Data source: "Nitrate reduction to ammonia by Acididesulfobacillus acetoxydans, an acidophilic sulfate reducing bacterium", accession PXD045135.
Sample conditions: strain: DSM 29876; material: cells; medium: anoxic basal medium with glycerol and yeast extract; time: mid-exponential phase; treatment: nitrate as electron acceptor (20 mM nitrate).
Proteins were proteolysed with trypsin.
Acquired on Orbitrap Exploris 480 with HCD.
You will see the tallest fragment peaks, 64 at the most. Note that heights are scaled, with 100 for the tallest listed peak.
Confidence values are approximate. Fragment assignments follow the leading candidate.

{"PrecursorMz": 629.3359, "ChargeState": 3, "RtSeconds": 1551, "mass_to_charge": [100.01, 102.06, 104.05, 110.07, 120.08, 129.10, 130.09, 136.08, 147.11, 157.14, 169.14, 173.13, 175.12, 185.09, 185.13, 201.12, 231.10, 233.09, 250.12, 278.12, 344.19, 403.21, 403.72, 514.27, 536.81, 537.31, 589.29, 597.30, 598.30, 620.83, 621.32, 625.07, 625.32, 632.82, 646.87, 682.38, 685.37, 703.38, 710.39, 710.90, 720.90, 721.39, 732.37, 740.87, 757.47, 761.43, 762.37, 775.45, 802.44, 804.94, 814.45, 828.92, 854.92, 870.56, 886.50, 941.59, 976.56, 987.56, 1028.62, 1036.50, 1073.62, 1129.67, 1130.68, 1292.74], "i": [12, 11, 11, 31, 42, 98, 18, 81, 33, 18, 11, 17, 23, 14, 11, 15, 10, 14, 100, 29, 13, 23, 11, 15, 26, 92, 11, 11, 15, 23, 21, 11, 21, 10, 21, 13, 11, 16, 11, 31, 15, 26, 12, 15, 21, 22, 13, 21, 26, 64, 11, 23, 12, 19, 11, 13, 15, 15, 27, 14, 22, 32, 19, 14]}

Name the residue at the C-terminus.
K, lysine.

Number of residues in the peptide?
A total of 17 residues.

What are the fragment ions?
m/z 129.10: y1-H2O
m/z 130.09: y1-NH3
m/z 136.08: immonium Y
m/z 147.11: y1
m/z 250.12: a2
m/z 278.12: b2
m/z 646.87: y11++
m/z 682.38: y12++
m/z 710.90: y13++
m/z 757.47: y6
m/z 761.43: y14++
m/z 804.94: y15++
m/z 870.56: y7
m/z 941.59: y8
m/z 1028.62: y9
m/z 1129.67: y10
m/z 1292.74: y11

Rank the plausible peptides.
1. NYSTGAYTSALNQVIRK: 0.99